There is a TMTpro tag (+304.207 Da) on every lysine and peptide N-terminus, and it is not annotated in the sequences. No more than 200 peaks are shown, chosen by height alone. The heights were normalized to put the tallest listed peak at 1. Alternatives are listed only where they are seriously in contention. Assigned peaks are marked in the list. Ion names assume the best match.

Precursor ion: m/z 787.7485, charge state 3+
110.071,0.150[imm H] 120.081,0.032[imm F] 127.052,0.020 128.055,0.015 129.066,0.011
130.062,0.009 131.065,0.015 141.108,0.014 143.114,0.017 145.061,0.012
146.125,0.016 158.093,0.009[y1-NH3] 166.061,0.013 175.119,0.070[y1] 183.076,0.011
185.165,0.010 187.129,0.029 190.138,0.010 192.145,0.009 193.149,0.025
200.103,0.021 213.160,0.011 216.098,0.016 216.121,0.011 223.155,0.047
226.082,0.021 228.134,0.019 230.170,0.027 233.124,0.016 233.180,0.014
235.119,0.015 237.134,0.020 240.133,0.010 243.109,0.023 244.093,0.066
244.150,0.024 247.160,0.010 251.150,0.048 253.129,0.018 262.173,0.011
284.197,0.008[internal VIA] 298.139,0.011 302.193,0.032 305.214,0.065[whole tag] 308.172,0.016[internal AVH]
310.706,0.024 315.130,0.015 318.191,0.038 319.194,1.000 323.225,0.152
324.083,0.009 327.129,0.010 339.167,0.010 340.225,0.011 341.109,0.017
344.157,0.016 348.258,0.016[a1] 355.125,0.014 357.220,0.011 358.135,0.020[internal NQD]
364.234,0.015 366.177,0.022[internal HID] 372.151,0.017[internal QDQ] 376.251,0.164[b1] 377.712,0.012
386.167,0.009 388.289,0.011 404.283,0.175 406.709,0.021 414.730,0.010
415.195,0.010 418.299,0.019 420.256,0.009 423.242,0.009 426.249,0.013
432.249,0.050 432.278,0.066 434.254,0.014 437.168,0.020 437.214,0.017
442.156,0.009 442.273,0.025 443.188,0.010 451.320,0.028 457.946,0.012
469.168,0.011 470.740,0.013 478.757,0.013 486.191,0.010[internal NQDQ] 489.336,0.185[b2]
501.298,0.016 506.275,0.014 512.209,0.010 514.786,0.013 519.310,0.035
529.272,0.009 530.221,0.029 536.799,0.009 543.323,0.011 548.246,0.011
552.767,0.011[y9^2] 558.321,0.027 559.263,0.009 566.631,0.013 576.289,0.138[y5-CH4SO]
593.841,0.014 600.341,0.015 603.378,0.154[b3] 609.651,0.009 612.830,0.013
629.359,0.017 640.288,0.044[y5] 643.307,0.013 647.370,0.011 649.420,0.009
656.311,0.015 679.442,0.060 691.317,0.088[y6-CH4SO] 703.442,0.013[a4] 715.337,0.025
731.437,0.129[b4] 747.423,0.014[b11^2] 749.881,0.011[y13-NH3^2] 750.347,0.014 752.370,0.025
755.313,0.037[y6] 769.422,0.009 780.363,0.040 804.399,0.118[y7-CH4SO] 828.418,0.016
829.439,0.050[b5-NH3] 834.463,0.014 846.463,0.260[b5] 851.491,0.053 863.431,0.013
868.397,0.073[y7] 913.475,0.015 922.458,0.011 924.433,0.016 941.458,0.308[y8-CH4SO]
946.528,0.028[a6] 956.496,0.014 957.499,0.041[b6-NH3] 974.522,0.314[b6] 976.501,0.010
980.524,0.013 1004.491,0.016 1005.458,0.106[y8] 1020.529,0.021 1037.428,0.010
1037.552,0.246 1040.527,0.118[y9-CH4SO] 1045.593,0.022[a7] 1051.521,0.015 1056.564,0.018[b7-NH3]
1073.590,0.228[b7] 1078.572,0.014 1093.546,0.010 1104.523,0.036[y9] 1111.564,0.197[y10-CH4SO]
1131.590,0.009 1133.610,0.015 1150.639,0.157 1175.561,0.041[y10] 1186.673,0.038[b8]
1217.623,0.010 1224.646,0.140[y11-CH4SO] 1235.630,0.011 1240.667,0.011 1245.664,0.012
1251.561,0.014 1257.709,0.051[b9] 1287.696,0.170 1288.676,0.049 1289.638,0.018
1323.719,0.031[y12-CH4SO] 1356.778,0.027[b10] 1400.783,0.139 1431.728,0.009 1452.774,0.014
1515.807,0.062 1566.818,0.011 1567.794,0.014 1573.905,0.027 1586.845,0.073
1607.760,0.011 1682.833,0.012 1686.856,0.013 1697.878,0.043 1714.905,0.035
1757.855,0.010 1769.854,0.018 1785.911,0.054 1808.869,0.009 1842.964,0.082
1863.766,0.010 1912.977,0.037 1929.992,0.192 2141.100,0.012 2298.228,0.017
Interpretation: ALNQDQVIAVHIDNGFM[Oxidation]R
Probability: 99%
Modifications: oxidation on M17; Elemental formula: C96[13C]7H166N28[15N]2O31S; Calculated monoisotopic mass: 2360.2232 Da; Matched intensity: 42%; Bonds covered: 14 of 17; Order not fixed by the main ion series: N14-M17

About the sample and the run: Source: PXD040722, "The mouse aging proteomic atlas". Species sampled: Mus musculus. Sample conditions: strain: C57BL/6J; genotype: wild type; mixed in run: ages 6, 15, 24 and 30 months. Peptides were generated by digestion with trypsin. Source instrument: Orbitrap Fusion Lumos.